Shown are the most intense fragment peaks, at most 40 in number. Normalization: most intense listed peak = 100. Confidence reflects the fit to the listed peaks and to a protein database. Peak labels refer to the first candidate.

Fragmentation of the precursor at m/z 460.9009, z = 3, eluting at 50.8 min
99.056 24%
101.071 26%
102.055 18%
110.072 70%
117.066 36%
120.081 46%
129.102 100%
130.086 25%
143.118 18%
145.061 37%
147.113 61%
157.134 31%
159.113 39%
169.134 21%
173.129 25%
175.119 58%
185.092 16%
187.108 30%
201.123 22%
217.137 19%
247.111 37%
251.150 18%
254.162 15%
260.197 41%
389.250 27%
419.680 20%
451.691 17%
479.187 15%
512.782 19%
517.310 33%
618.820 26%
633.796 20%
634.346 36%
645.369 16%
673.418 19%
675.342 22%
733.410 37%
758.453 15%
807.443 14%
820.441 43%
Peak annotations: y1 175.119 | y3 389.250 | y4 517.310 | y5 645.369 | y6 758.453 | y8 2+ 512.782 | y10 2+ 618.820 | b2 145.061 | a2 117.066 | internal PDHE 479.187 | imm. Q 101.071 | imm. E 102.055 | imm. H 110.072
Candidate peptides: {"GSPDHELQQTIR": "almost certain"}
Modified residues: none; Monoisotopic mass: 1379.6793 Da; Precursor mass error: +1.1 ppm; Cleavages seen: 7 of 11; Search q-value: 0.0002; Neutral mass: 1379.681 Da; Order not fixed by the main ion series: G1-S2, P3-D4, H5-E6, T10-I11

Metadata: Organisms in this study: Homo sapiens and Mus musculus. The proteins had been digested by trypsin. Acquisition was done on Q Exactive.